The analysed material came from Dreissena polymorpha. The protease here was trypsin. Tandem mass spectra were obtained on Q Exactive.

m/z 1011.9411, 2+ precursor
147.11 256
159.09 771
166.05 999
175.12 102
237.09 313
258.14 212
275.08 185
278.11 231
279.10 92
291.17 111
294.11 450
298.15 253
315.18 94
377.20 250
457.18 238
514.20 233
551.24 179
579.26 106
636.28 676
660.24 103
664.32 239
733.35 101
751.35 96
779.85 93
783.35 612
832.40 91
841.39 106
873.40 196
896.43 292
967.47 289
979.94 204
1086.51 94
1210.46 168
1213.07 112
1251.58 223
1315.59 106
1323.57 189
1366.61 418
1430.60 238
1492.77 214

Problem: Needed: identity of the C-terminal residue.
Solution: Lysine, i.e. K.

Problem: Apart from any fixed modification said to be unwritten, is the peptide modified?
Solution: Yes, report oxidation on M8.

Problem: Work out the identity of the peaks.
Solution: 147.11 is y1, 377.20 is y3, 579.26 is y5, 636.28 is y6, 783.35 is y7, 896.43 is y8, 967.47 is y9, 1315.59 is y12, 1430.60 is y13, 779.85 is y14++, 279.10 is b2, 258.14 is y2-H2O, 1251.58 is y12-CH4SO, 1366.61 is y13-CH4SO, 979.94 is parent-CH4SO++, 315.18 is int. WK, 159.09 is imm W

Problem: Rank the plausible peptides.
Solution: YDWKDSNM(+15.99)ALFGSDTEK
P(correct): 99%

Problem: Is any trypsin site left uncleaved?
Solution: The peptide has 1, after K4.

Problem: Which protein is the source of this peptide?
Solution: Actin-modulator (DPMN_004108, A0A9D4RVD9), residues 61 to 77.

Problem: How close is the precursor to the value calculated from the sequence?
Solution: theoretical_mz=1011.9411; error=0.0 ppm.